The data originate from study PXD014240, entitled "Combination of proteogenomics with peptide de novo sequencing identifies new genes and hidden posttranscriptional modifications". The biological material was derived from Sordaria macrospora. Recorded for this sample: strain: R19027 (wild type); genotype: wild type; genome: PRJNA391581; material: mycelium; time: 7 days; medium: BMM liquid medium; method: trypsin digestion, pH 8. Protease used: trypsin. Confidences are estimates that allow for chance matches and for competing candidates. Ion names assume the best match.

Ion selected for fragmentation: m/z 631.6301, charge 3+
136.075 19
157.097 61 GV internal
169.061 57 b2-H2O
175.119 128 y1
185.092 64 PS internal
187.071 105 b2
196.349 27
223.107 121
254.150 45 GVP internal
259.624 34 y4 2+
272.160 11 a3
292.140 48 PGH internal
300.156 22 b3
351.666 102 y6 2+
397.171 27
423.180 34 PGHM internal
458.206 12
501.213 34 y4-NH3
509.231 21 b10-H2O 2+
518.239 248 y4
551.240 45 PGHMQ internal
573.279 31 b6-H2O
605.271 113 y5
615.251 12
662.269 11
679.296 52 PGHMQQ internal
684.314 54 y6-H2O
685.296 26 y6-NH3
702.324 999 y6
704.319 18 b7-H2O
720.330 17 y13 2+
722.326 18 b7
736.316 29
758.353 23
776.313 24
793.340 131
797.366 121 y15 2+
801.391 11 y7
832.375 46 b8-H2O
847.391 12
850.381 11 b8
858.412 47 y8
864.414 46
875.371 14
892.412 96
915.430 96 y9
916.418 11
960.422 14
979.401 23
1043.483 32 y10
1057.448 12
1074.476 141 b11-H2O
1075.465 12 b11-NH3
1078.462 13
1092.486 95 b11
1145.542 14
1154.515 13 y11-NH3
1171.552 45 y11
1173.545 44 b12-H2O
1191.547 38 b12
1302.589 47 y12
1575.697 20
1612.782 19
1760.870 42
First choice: EGIPGHMQQGGVPSPMDR
Est. probability: 0.99
Could also be: -
Formula: C78H125N25O26S2
Calculated mass: 1891.8669 Da
Matched intensity: 80%
Bond coverage: 13 of 17
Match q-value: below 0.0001
Protein: ATP-dependent 6-phosphofructokinase (SMACR_01314, A0A8S8ZWE2)
Species: Sordaria macrospora
Observed mass: 1891.868 Da